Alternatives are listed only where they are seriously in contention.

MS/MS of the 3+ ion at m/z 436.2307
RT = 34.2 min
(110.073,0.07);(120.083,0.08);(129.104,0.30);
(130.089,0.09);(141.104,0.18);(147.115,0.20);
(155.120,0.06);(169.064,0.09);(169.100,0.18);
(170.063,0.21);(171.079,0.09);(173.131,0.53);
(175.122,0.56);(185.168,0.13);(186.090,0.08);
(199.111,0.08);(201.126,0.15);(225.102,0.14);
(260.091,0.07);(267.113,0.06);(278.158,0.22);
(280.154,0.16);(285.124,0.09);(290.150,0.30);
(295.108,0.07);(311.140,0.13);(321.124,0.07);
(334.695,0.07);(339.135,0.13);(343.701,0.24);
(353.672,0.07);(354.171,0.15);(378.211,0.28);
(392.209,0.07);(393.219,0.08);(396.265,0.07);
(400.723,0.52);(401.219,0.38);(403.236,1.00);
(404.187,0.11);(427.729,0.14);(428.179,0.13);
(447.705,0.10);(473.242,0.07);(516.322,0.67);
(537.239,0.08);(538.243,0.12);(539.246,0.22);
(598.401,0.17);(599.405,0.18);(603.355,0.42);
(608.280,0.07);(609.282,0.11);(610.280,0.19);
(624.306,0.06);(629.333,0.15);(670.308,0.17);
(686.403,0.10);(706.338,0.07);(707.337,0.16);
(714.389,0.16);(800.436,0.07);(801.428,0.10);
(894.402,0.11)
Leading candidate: TVVISHGYMGSR, probability 0.90
Precursor error: +15.5 ppm; Intensity explained: 16%; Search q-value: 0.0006; Measured neutral mass: 1305.670 Da; Residues the ladder does not order: T1-V2, V3-I4, G7-S11
Assignments: 110.073 = Imm-H, 173.131 = a2+, 175.122 = y1+, 201.126 = b2+, 404.187 = y7++, 447.705 = y8++, 670.308 = y6+, 894.402 = y8+

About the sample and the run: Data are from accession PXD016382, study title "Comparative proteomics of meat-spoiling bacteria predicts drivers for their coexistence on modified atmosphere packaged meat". Experimental condition: material: bacterial cells; medium: meat simulation medium; time: exponential growth phase. Proteolytic enzyme: trypsin. Fragment spectra were generated by HCD and measured on Q Exactive HF-X.